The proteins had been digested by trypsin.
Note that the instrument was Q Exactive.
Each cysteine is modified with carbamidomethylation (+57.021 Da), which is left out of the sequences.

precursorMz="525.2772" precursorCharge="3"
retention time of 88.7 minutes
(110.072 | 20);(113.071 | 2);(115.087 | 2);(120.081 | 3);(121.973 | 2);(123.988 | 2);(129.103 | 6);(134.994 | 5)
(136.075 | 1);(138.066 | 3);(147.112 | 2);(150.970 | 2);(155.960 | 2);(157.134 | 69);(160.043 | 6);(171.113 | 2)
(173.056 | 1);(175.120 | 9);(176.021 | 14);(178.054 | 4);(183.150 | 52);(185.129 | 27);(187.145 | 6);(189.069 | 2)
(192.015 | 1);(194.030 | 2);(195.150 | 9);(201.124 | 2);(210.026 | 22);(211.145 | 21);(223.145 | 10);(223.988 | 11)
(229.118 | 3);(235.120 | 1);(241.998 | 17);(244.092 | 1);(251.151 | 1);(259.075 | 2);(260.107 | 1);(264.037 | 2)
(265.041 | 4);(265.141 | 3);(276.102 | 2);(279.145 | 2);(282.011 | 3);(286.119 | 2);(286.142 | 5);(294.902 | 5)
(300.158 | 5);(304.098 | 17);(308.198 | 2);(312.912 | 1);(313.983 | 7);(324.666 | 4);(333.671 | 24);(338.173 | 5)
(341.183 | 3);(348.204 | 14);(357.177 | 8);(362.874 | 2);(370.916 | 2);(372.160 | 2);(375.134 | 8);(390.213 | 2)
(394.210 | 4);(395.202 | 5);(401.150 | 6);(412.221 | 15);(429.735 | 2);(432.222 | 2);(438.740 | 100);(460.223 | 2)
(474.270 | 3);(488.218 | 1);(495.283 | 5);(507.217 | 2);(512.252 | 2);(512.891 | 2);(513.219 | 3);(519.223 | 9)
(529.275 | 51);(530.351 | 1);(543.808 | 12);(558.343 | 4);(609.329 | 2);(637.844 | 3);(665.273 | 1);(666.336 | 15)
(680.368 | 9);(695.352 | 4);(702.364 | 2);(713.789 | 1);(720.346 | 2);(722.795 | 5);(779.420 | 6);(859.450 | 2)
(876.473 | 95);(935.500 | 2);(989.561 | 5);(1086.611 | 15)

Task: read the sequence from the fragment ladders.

Precursor (3+) at m/z 525.2772: neutral mass 1572.810 Da.

y ions in order from the C-terminus, measured from water plus a proton (19.018):
y1 175.120: +156.102 = R
y 432.222: +257.102 = a gap consistent with A + W, or C(+57.02) + P, or E + Q
y 529.275: +97.053 = P
y 666.336: +137.061 = H
y 779.420: +113.084 = L/I
y 876.473: +97.053 = P
y 989.561: +113.088 = L/I
y 1086.611: +97.050 = P
From the last y ion up to MH+: 487.21 = a gap, left open

b series, read from the N-terminus, beginning at a proton (1.007):
b2 185.129: +184.122 = a gap consistent with A + L/I
b3 300.158: +115.029 = D
b4 357.177: +57.019 = G
b5 488.218: +131.041 = M

Partial sequence: (184.122 Da)DGMPLPLHP(257.102 Da)R. Leu and Ile weigh the same, so both are written L.

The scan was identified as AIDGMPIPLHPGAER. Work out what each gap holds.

184.122: AI, 184.121 by calculation
257.102: GAE, 257.101 by calculation
Its calculated mass is 1572.808 Da, and the precursor gives 1572.810.

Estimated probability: 0.99
Labelled peaks: immonium H = 110.072, a2+ = 157.134, internal DG = 173.056, y1+ = 175.120, internal PI-CO = 183.150, b2+ = 185.129, internal GM = 189.069, internal ID-CO = 201.124, internal PI = 211.145, internal ID = 229.118, internal HP = 235.120, internal LH = 251.151, y5++ = 265.141, internal IDG = 286.142, b3+ = 300.158, internal DGM = 304.098, internal PIP = 308.198, y6-H2O++ = 324.666, y6++ = 333.671, internal PLH = 348.204, b4+ = 357.177, y7++ = 390.213, internal DGMP = 401.150, y8-H2O++ = 429.735, y4+ = 432.222, y8++ = 438.740, a5+ = 460.223, b5+ = 488.218, y9++ = 495.283, y5-NH3+ = 512.252, y5+ = 529.275, y10++ = 543.808, internal PIPLH = 558.343, y11++ = 609.329, y12++ = 637.844, y6+ = 666.336, y13++ = 695.352, y7+ = 779.420, y8-NH3+ = 859.450, y8+ = 876.473, y9+ = 989.561, y10+ = 1086.611